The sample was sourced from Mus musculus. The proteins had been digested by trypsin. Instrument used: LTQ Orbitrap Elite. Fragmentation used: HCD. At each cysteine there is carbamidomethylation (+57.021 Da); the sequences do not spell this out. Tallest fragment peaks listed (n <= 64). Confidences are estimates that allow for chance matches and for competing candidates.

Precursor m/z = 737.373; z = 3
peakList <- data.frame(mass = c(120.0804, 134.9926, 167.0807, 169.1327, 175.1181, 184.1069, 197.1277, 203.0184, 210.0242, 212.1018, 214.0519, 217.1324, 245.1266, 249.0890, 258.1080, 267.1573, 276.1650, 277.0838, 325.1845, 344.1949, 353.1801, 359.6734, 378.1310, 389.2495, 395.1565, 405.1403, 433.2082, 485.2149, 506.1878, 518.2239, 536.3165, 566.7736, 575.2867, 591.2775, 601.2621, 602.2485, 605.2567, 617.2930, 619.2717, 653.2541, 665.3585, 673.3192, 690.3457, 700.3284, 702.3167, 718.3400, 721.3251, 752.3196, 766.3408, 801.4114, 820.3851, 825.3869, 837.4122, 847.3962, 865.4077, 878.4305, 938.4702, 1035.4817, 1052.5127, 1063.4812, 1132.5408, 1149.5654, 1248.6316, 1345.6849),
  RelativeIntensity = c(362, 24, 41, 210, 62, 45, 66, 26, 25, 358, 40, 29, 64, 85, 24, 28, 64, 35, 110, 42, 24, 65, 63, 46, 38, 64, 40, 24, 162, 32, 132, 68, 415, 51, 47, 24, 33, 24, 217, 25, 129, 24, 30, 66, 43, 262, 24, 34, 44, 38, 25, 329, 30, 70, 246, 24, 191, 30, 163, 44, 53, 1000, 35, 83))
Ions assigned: 175.1181 y1 +R, 276.1650 y2 +T, 389.2495 y3 +L, 536.3165 y4 +F, 665.3585 y5 +E, 825.3869 y6 +C, 938.4702 y7 +I, 1052.5127 y8 +N, 1149.5654 y9 +P, 575.2867 y9^2, 1248.6316 y10 +V, 1345.6849 y11 +P, 249.0890 b2 +TM[+15.9949], 378.1310 b3 +E, 506.1878 b4 +Q, 619.2717 b5 +I, 718.3400 b6 +V, 865.4077 b7 +F, 1035.4817 y8-NH3, 1132.5408 y9-NH3, 566.7736 y9-NH3^2, 601.2621 b5-H2O, 602.2485 b5-NH3, 700.3284 b6-H2O, 801.4114 b7-CH4SO, 847.3962 b7-H2O, 591.2775 a5, 690.3457 a6, 837.4122 a7, 169.1327 internal PV-CO, 184.1069 internal PN-CO, 197.1277 internal PV, 212.1018 internal PN, 217.1324 internal FP-CO, 245.1266 internal FP, 258.1080 internal EQ, 277.0838 internal M[+15.9949]E, 325.1845 internal PNI, 344.1949 internal VFP, 405.1403 internal M[+15.9949]EQ, 485.2149 internal PNIC, 518.2239 internal M[+15.9949]EQI, 120.0804 imm. F
Putative peptide: TM[+15.9949]EQIVFPVPNICEFLTR, 0.99
Molecular formula: C99H156N24O29S2 | Theoretical neutral mass: 2209.0911 Da | Backbone bonds with an ion: 16 of 17 | Protein match: Inositol 1,4,5-trisphosphate-gated calcium channel ITPR2 (Itpr2, Q9Z329) | Residues: 2157-2174 | Species: Mus musculus | Observed mass: 2209.097 Da | Stretches of unproven order: T1-M2